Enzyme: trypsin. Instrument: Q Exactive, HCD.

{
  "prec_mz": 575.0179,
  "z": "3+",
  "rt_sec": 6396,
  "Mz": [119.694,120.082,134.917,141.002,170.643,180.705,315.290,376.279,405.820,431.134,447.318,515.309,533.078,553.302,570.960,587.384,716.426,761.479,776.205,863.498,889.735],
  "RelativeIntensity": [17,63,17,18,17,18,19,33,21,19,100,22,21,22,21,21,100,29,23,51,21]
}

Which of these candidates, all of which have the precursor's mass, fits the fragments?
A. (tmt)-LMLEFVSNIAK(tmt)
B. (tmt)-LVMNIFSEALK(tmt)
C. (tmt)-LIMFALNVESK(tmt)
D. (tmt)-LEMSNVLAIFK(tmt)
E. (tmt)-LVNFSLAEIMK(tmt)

A, namely (tmt)-LMLEFVSNIAK(tmt). Counting the matched b and y ions gives 6 for A, 1 for B, 2 for C, 1 for D and 1 for E.

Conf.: 99%
Explained peaks: [(120.082, "imm. F"), (376.279, "y1+"), (447.318, "y2+"), (587.384, "b3+"), (716.426, "b4+"), (761.479, "y5+"), (863.498, "b5+")]